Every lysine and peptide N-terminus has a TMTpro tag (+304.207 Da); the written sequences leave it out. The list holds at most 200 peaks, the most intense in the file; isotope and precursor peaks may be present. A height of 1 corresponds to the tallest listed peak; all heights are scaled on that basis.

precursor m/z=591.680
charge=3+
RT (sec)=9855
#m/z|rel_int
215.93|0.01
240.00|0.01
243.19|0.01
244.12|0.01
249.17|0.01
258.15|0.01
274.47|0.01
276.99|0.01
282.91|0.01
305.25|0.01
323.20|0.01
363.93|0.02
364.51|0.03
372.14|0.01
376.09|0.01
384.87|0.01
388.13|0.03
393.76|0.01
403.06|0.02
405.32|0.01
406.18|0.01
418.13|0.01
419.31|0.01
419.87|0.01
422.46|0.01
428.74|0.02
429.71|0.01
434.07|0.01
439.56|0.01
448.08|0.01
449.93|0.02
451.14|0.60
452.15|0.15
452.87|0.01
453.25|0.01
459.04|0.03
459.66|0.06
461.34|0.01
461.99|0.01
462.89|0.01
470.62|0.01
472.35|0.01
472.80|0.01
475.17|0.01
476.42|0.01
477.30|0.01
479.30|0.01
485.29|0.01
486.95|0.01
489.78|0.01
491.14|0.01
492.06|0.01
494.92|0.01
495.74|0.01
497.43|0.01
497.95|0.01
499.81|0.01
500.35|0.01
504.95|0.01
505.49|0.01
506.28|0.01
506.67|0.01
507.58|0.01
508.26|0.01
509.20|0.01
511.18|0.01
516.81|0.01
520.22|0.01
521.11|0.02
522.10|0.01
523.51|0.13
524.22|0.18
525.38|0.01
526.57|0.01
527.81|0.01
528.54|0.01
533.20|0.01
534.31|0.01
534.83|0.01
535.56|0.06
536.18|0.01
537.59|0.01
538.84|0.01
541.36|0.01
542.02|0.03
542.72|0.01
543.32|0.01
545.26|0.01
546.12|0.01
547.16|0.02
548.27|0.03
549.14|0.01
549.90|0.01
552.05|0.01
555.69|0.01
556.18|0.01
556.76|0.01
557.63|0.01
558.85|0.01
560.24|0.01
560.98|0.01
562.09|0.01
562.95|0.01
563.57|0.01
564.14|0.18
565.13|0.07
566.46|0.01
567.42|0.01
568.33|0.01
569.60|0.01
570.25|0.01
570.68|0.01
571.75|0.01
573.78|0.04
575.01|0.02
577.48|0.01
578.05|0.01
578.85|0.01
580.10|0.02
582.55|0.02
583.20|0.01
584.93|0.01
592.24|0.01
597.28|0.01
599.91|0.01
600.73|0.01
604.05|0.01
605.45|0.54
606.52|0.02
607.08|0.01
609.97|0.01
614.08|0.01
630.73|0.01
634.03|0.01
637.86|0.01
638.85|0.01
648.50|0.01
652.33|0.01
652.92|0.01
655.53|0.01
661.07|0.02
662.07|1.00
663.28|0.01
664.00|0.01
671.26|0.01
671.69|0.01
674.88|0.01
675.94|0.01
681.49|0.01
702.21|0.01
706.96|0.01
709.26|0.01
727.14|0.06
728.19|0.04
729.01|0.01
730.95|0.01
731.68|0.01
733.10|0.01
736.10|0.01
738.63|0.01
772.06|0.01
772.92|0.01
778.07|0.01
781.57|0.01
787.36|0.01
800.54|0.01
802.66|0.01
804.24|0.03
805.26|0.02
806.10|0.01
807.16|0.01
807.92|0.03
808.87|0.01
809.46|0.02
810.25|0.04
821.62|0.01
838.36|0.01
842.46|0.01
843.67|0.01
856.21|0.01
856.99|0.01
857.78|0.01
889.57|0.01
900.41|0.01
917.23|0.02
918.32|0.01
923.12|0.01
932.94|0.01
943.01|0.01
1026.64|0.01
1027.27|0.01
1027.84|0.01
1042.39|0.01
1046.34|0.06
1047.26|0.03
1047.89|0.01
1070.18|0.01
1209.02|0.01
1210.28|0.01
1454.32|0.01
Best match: LEQELEYLK [almost certain]
Modifications: only the fixed ones; Bonds covered: 6 of 8
Annotated peaks:
451.14,y1+ +K
564.14,y2+ +L
727.14,y3+ +Y
364.51,y3++
547.16,b2+ +LE
804.24,b4+ +QE
403.06,b4++
459.66,b5++ +L
1046.34,b6+ +E
524.22,b6++
605.45,b7++ +Y
662.07,b8++ +L
452.15,y1+ iso1
565.13,y2+ iso1
1047.26,b6+ iso1

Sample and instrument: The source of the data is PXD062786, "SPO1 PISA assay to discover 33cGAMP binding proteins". Source species: Bacillus phage SPO1. Proteins were cut into peptides with trypsin. Mass spectrometer Orbitrap Eclipse, fragmentation CID. Fragment tolerance: 0.5 m/z.